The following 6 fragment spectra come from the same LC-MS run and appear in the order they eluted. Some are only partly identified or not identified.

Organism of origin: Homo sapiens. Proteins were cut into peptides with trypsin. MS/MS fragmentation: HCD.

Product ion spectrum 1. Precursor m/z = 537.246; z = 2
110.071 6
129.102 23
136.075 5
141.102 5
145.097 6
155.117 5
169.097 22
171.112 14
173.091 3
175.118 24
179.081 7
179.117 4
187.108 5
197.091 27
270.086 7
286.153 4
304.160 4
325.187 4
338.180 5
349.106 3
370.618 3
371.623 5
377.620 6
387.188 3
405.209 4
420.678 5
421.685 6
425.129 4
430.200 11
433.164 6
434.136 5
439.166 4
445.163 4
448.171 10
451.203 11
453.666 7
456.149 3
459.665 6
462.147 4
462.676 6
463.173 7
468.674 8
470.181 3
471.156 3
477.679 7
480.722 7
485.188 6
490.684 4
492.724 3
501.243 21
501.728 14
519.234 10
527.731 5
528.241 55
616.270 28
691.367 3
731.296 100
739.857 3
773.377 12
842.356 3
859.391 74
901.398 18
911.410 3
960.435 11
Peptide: [+42.0106]-ATKDDYYR
Confidence: 0.99
Could also be: none
Intensity explained: 54%
Observed mass: 1072.477 Da
Ion assignments: 175.118: y1; 338.180: y2; 501.243: y3; 616.270: y4; 731.296: y5; 859.391: y6; 430.200: y6²⁺; 960.435: y7; 480.722: y7²⁺; 421.685: y6-NH3²⁺; 197.091: b2-H2O; 325.187: b3-H2O; 187.108: a2; 528.241: p-H2O²⁺; 136.075: imm Y

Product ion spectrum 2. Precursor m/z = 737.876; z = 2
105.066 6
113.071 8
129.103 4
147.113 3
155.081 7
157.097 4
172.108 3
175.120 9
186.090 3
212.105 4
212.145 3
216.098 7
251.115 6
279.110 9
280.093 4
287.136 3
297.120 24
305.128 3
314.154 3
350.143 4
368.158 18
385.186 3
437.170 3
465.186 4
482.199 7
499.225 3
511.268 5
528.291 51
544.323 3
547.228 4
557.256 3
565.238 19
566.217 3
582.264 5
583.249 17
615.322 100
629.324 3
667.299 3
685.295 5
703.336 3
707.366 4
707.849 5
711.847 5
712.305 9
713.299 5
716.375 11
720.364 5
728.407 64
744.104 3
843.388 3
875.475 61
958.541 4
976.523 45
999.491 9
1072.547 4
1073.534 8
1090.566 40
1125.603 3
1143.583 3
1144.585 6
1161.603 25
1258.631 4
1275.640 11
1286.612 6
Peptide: [+43.0058]-RNANTFISPQQR
Confidence: 0.99
Could also be: none
Intensity explained: 63%
Observed mass: 1473.737 Da
Ion assignments: 175.120: y1; 528.291: y4; 615.322: y5; 728.407: y6; 875.475: y7; 976.523: y8; 1090.566: y9; 1161.603: y10; 1275.640: y11; 314.154: b2; 511.268: y4-NH3; 1072.547: y9-H2O; 1073.534: y9-NH3; 1143.583: y10-H2O; 1144.585: y10-NH3; 1258.631: y11-NH3; 629.324: y11-H2O²⁺; 216.098: NT internal; 287.136: ANT internal

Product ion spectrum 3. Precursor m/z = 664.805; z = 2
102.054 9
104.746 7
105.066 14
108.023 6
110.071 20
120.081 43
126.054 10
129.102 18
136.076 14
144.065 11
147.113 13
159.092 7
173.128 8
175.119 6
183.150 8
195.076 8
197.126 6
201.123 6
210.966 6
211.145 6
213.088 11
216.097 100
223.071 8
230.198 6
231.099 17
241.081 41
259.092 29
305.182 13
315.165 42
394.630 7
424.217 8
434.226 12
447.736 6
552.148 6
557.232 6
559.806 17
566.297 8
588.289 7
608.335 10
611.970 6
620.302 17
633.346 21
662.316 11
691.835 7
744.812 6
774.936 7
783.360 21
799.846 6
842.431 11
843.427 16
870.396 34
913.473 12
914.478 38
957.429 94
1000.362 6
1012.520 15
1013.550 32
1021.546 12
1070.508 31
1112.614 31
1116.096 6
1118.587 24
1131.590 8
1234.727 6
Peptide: [+42.0106]-ESLSSYWESAK
Confidence: 0.99
Could also be: none
Intensity explained: 37%
Observed mass: 1327.595 Da
Ion assignments: 147.113: y1; 305.182: y3; 434.226: y4; 620.302: y5; 783.360: y6; 870.396: y7; 957.429: y8; 1070.508: y9; 259.092: b2; 129.102: y1-H2O; 201.123: y2-NH3; 241.081: b2-H2O; 144.065: a1; 231.099: a2; 102.054: imm E; 136.076: imm Y; 159.092: imm W

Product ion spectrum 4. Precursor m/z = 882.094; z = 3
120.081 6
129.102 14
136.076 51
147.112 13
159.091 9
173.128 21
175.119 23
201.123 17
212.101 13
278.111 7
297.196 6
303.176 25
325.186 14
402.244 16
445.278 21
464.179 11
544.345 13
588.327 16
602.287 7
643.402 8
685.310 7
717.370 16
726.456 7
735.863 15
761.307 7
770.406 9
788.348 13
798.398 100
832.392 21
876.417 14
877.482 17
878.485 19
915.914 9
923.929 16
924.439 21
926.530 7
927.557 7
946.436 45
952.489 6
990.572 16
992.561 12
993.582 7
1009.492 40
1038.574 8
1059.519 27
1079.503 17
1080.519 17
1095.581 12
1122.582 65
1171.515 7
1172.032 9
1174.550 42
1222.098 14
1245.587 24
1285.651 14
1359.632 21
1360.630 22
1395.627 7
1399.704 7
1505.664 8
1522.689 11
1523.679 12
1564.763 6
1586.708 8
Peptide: [+42.0106]-EEDRIIPGGIYNADLNDEWVQR
Confidence: 0.99
Could also be: none
Intensity explained: 68%
Observed mass: 2643.260 Da
Ion assignments: 175.119: y1; 303.176: y2; 402.244: y3; 588.327: y4; 717.370: y5; 832.392: y6; 946.436: y7; 1059.519: y8; 1174.550: y9; 1245.587: y10; 1359.632: y11; 1522.689: y12; 923.929: y16²⁺; 685.310: b5; 798.398: b6; 952.489: b8; 1009.492: b9; 1122.582: b10; 1285.651: b11; 1399.704: b12; 735.863: b13²⁺; 1505.664: y12-NH3; 278.111: b4-NH3²⁺; 770.406: a6; 876.417: p-NH3³⁺; 212.101: PGG internal; 325.186: IPGG internal; 464.179: YNAD internal; 602.287: PGGIYN internal; 136.076: imm Y; 159.091: imm W; 924.439: y16²⁺ M+1; 1360.630: y11 M+1

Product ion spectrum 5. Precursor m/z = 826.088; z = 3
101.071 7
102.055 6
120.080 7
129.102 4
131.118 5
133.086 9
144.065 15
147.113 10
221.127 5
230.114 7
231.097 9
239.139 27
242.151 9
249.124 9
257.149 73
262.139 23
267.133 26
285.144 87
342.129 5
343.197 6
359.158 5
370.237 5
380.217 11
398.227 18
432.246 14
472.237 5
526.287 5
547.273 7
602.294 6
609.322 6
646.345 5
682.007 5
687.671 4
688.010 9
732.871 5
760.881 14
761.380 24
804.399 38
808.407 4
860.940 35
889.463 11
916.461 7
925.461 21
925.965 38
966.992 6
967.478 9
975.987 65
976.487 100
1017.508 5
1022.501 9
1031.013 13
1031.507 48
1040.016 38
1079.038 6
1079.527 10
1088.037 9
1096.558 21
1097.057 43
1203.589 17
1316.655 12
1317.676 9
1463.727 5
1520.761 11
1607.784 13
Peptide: [+42.0106]-ELLQTELSGFLDAQKDVDAVDK
Confidence: 0.99
Could also be: none
Intensity explained: 88%
Observed mass: 2475.242 Da
Ion assignments: 147.113: y1; 262.139: y2; 432.246: y4; 547.273: y5; 646.345: y6; 889.463: y8; 1203.589: y11; 602.294: y11²⁺; 1316.655: y12; 1463.727: y13; 1520.761: y14; 760.881: y14²⁺; 1607.784: y15; 804.399: y15²⁺; 860.940: y16²⁺; 925.461: y17²⁺; 975.987: y18²⁺; 1040.016: y19²⁺; 1096.558: y20²⁺; 285.144: b2; 398.227: b3; 526.287: b4; 129.102: y1-H2O; 343.197: y3-H2O; 916.461: y17-H2O²⁺; 966.992: y18-H2O²⁺; 967.478: y18-NH3²⁺; 1031.013: y19-H2O²⁺; 1031.507: y19-NH3²⁺; 1088.037: y20-NH3²⁺; 267.133: b2-H2O; 380.217: b3-H2O; 609.322: b5-H2O; 144.065: a1; 257.149: a2; 370.237: a3; 230.114: QT internal; 231.097: TE internal; 242.151: LQ internal; 359.158: QTE internal; 472.237: LQTE internal; 101.071: imm Q; 102.055: imm E; 120.080: imm F; 761.380: y14²⁺ M+1; 925.965: y17²⁺ M+1; 976.487: y18²⁺ M+1; 1097.057: y20²⁺ M+1

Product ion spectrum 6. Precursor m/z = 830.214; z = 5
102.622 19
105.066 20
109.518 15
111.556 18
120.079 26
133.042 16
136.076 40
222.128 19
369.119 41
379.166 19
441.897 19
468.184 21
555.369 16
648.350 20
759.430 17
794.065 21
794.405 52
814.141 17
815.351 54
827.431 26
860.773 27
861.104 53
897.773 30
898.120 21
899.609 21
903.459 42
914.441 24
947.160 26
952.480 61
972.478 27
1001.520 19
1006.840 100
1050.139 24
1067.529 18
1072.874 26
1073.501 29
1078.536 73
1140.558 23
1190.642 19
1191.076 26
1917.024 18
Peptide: EPC[+57.0215]VESLVSQYFQTVTDYGKDLMEKVKSPELQAEAK
Confidence: 0.60
Could also be: something else (confidence 0.40)
Observed mass: 4146.034 Da
Ion assignments: 972.478: y9; 794.405: y14²⁺; 794.065: y21³⁺; 860.773: y23³⁺; 903.459: y24³⁺; 952.480: y25³⁺; 1006.840: y26³⁺; 1078.536: y28³⁺; 815.351: b7; 914.441: b8; 369.119: b3-H2O; 468.184: b4-H2O; 120.079: imm F; 133.042: imm C(cam); 136.076: imm Y; 861.104: y23³⁺ M+1